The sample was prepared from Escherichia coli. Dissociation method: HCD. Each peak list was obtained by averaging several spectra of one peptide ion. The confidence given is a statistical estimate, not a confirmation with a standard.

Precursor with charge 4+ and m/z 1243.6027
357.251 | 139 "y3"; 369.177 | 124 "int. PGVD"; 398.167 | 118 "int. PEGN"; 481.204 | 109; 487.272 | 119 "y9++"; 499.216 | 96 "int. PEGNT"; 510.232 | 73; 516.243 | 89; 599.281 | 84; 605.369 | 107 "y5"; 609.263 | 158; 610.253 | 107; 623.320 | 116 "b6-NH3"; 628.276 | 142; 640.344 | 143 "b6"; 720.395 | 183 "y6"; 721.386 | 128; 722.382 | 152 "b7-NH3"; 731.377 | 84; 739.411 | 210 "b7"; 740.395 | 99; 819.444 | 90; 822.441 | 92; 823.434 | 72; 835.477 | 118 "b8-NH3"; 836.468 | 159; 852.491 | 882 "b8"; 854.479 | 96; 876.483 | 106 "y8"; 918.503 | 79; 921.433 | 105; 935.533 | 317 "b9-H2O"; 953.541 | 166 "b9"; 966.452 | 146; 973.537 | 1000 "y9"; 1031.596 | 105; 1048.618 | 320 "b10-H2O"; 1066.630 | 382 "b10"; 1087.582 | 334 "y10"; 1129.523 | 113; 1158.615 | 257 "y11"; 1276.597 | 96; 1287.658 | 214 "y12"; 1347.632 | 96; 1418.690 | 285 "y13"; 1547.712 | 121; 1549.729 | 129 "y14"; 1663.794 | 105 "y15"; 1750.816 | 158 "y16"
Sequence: LVGQNQVITIPEGNTQPLEYFAAEYQM[+15.9949]GLSNMMEANPGVDTFLPK
How sure: 90%
Mods: oxidation on M27; Calculated mass: 4970.3817 Da; Explained intensity: 72%; Protein: Probable L,D-transpeptidase YbiS (ybiS, P0AAX8); Position in protein: 36-80; Protein's organism: Escherichia coli; Stretches of unproven order: L1-Q6, P11-L29, G38-V39, T41-F42, L43-K45